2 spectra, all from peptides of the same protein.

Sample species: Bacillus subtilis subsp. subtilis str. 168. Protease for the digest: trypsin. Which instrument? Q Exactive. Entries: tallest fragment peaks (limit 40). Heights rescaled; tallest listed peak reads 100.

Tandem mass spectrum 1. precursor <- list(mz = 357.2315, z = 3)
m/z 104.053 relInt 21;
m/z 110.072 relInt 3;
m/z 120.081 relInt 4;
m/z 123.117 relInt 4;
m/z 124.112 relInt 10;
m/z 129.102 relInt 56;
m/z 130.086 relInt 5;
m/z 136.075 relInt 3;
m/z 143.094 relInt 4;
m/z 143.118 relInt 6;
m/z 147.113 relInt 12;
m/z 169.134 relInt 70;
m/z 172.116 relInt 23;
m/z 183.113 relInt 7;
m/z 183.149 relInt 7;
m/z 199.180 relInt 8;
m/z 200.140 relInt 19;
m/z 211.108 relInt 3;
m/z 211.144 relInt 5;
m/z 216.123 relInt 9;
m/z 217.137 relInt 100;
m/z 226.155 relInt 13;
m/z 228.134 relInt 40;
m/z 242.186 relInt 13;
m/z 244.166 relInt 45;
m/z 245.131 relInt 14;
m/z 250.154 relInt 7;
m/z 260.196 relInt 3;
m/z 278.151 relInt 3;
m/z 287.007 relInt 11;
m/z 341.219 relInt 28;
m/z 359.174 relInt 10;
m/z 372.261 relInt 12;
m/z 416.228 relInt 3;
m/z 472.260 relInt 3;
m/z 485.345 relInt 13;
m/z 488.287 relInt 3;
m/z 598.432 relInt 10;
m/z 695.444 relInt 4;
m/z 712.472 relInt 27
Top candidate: LMINLLKPK
P(correct): 99%
Marked peaks: 147.113 -> y1, 244.166 -> y2, 372.261 -> y3, 485.345 -> y4, 598.432 -> y5, 712.472 -> y6, 245.131 -> b2, 472.260 -> b4, 129.102 -> y1-H2O, 130.086 -> y1-NH3, 226.155 -> y2-H2O, 695.444 -> y6-NH3, 217.137 -> a2, 200.140 -> int. IN-CO, 228.134 -> int. IN, 242.186 -> int. LK, 341.219 -> int. INL, 359.174 -> int. MIN, 104.053 -> immonium M

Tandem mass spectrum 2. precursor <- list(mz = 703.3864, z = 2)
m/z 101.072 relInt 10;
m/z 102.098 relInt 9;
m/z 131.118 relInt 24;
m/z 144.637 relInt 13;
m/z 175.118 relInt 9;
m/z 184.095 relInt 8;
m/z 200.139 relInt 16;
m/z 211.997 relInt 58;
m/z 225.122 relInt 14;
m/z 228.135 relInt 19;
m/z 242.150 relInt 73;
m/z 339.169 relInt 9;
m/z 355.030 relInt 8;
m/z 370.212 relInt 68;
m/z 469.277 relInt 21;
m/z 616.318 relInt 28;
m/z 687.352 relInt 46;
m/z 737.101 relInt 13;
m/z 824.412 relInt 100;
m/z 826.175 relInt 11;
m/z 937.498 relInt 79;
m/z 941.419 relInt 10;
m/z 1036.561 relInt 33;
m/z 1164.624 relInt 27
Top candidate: IQQVIHAAAQNGR
P(correct): 99%
Marked peaks: 175.118 -> y1, 616.318 -> y6, 687.352 -> y7, 824.412 -> y8, 937.498 -> y9, 1036.561 -> y10, 1164.624 -> y11, 242.150 -> b2, 370.212 -> b3, 469.277 -> b4, 225.122 -> b2-NH3, 200.139 -> int. QV-CO, 228.135 -> int. QV, 101.072 -> immonium Q

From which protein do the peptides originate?
Ribonuclease J2 (rnjB, O31760).

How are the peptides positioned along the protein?
IQQVIHAAAQNGR (239-251), LMINLLKPK (376-384).

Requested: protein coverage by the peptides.
22 out of 555 residues (4%).